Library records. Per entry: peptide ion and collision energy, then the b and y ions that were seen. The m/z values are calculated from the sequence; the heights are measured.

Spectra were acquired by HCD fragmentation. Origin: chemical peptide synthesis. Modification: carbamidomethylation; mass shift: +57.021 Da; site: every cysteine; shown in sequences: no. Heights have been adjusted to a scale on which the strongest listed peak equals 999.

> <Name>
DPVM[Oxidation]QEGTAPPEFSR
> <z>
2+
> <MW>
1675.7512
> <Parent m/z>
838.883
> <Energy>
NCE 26
Product m/z	Height	Annotation
175.119	20	y1
213.087	40	b2
262.151	50	y2
312.155	90	b3
409.219	60	y3
459.191	150	b4
587.249	100	b5
635.315	80	y5
683.309	100	y12²⁺
716.292	150	b6
732.367	999	y6
732.843	20	y13²⁺
773.313	30	b7
781.369	80	y14²⁺
803.405	210	y7
874.361	60	b8
904.452	80	y8
945.398	250	b9
961.474	370	y9
1090.516	230	y10
1218.575	210	y11
1365.610	140	y12
1415.615	10	b13
1464.679	20	y13

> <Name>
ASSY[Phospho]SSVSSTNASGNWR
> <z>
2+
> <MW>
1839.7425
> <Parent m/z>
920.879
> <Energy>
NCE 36
Product m/z	Height	Annotation
159.076	30	b2
175.119	100	y1
246.108	30	b3
361.198	70	y2
475.241	20	y3
489.138	30	b4
532.263	100	y4
576.170	10	b5
619.295	190	y5
690.332	140	y6
804.375	160	y7
905.422	190	y8
992.454	360	y9
1079.486	999	y10
1178.555	200	y11
1265.587	230	y12
1352.619	220	y13

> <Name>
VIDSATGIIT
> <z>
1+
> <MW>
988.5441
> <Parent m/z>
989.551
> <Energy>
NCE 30
Product m/z	Height	Annotation
213.160	280	b2
233.150	140	y2
328.187	220	b3
415.219	130	b4
486.256	280	b5
587.304	100	b6
644.325	999	b7
757.409	430	b8
870.493	100	b9

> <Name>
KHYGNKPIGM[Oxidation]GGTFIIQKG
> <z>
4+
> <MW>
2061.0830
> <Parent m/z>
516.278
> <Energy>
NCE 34
Product m/z	Height	Annotation
204.134	978	y2
223.142	181	y4²⁺
266.161	244	b2
279.684	128	y5²⁺
332.193	414	y3
353.218	53	y6²⁺
364.696	53	b6²⁺
381.531	21	b10³⁺
400.538	43	b11³⁺
413.222	11	b7²⁺
419.545	11	b12³⁺
429.224	128	b3
445.277	999	y4
453.228	53	b13³⁺
469.764	32	b8²⁺
486.246	32	b4
498.275	43	b9²⁺
558.361	361	y5
571.792	43	b10²⁺
600.289	117	b5
628.814	96	b12²⁺
645.337	21	y18³⁺
679.338	255	b13²⁺
705.429	64	y6
728.384	64	b6
752.872	181	b14²⁺
806.477	11	y7
809.414	53	b15²⁺
938.521	21	b8

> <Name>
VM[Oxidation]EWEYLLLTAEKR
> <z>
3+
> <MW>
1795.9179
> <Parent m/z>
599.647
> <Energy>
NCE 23
Product m/z	Height	Annotation
175.119	14	y1
247.111	243	b2
302.674	43	y5²⁺
303.214	29	y2
359.216	43	y6²⁺
376.154	71	b3
415.758	43	y7²⁺
432.257	29	y3
503.294	71	y4
553.832	43	y9²⁺
604.341	200	y5
618.353	100	y10²⁺
711.393	271	y11²⁺
717.425	114	y6
775.914	999	y12²⁺
830.509	57	y7
849.432	257	y13²⁺
854.339	57	b6
967.423	57	b7
1080.507	43	b8

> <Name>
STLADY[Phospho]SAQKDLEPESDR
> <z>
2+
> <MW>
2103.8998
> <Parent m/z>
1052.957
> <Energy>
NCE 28
Product m/z	Height	Annotation
175.119	180	y1
302.171	30	b3
377.178	120	y3
488.235	30	b5
506.221	20	y4
603.273	999	y5
731.265	20	b6
732.316	220	y6
809.343	210	y13²⁺
818.297	20	b7
845.400	270	y7
866.857	110	y14²⁺
889.334	20	b8
902.375	180	y15²⁺
958.917	120	y16²⁺
960.427	350	y8
1017.392	70	b9
1088.522	200	y9
1216.580	100	y10
1260.514	120	b11
1287.618	110	y11
1373.599	70	b12
1374.650	150	y12
1502.641	320	b13
1732.706	20	y14

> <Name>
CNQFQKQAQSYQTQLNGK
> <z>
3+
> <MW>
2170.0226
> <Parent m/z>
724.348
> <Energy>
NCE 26
Product m/z	Height	Annotation
147.113	30	y1
204.134	200	y2
275.081	410	b2
318.177	340	y3
394.717	80	y7²⁺
403.139	500	b3
431.261	180	y4
467.714	190	b7²⁺
476.248	150	y8²⁺
503.232	300	b8²⁺
550.208	270	b4
559.320	220	y5
567.261	410	b9²⁺
583.794	80	y10²⁺
610.777	310	b10²⁺
660.367	709	y6
678.266	220	b5
692.309	90	b11²⁺
747.389	270	y13²⁺
756.338	80	b12²⁺
788.426	729	y7
806.361	80	b6
811.418	220	y14²⁺
884.952	450	y15²⁺
934.420	90	b7
948.982	270	y16²⁺
951.489	460	y8
1005.457	230	b8
1006.003	60	y17²⁺
1038.521	999	y9
1133.516	80	b9
1166.580	290	y10
1220.548	70	b10
1237.617	60	y11

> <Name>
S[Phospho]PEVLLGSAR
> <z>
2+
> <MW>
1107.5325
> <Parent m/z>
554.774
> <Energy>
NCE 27
Product m/z	Height	Annotation
175.119	70	y1
246.156	20	y2
265.058	100	b2
333.188	50	y3
358.227	10	y7²⁺
390.210	490	y4
394.101	210	b3
471.274	210	y9²⁺
493.169	110	b4
503.294	500	y5
616.378	809	y6
715.446	999	y7
844.489	140	y8
941.541	20	y9

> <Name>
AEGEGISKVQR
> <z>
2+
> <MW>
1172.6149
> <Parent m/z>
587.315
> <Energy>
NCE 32
Product m/z	Height	Annotation
175.119	150	y1
201.087	360	b2
258.108	210	b3
303.178	110	y2
387.151	60	b4
394.243	270	y7²⁺
402.246	160	y3
487.275	749	y9²⁺
530.341	100	y4
551.796	340	y10²⁺
617.373	959	y5
730.457	170	y6
787.478	999	y7
916.521	150	y8
973.543	879	y9

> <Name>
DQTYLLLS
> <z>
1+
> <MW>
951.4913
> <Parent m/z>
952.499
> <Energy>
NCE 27
Product m/z	Height	Annotation
244.093	340	b2
345.140	509	b3
508.204	380	b4
621.288	999	b5
734.372	739	b6
847.456	529	b7

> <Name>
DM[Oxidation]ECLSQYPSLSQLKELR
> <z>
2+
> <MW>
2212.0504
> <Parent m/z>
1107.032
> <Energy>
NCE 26
Product m/z	Height	Annotation
175.119	60	y1
263.070	60	b2
417.246	60	y3
545.341	70	y4
552.143	100	b4
658.425	50	y5
665.227	100	b5
752.259	70	b6
774.923	40	y13²⁺
786.483	40	y6
873.515	70	y7
880.318	60	b7
911.480	110	y15²⁺
976.001	120	y16²⁺
1043.381	230	b8
1049.519	300	y17²⁺
1170.684	999	y10
1333.747	400	y11
1461.806	130	y12
1548.838	190	y13

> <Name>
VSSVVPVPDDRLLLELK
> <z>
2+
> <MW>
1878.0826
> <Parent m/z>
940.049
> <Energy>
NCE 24
Product m/z	Height	Annotation
260.197	166	y2
373.208	500	b4
472.277	333	b5
704.414	666	y12²⁺
1211.699	166	y10
1407.821	999	y12

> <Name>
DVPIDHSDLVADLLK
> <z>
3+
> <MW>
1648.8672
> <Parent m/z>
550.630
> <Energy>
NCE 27
Product m/z	Height	Annotation
147.113	20	y1
215.103	110	b2
260.197	10	y2
373.281	20	y3
488.308	10	y4
555.811	20	y10²⁺
559.345	90	y5
613.325	70	y11²⁺
658.413	40	y6
669.867	60	y12²⁺
718.393	999	y13²⁺
771.497	20	y7
886.524	10	y8
973.556	20	y9
1225.642	10	y11